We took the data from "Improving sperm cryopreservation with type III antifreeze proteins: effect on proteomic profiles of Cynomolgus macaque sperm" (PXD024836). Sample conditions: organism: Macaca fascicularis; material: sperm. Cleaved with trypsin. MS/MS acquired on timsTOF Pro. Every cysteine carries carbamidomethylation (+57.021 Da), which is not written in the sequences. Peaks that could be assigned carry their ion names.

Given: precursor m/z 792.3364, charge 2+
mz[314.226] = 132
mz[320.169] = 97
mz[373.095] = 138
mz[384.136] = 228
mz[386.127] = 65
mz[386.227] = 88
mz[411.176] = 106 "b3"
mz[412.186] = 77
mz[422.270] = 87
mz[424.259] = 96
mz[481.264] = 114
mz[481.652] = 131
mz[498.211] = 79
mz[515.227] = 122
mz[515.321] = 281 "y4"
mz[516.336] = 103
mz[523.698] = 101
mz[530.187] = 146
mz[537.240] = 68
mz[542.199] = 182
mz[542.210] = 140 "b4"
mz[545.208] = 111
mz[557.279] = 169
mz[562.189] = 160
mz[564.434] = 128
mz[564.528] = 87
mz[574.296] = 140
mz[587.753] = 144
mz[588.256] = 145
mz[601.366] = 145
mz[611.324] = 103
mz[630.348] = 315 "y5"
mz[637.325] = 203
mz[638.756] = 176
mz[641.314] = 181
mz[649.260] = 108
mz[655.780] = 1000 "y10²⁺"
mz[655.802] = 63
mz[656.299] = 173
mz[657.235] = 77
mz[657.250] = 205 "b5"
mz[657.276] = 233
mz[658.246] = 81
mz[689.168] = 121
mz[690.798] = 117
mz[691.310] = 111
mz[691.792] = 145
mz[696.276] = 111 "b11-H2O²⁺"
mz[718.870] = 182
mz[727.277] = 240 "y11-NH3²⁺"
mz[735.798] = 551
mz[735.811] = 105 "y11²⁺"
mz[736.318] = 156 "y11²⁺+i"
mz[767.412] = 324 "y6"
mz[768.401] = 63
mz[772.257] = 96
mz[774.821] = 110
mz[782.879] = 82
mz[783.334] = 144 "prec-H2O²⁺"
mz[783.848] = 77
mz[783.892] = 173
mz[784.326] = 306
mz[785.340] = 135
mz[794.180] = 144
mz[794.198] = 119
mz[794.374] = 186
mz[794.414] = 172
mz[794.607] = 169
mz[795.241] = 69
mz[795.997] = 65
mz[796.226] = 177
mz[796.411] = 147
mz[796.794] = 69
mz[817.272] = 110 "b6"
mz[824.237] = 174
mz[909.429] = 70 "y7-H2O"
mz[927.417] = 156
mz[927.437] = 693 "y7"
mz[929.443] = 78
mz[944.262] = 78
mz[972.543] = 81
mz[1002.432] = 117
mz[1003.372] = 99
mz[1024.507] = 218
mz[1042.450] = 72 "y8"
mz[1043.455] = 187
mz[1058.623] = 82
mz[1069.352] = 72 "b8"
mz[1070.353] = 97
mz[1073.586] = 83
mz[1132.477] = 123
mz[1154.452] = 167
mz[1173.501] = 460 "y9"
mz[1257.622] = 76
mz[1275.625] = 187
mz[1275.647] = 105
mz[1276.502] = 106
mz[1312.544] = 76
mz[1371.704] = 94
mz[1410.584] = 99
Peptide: LCHMDCHDLLNR [secure, 99%]
Modified residues: only the fixed ones | Elemental formula: C63H102N22O20S3 | Calculated mass: 1582.6803 Da | Intensity explained: 30% | Specificity: one end was not made by the enzyme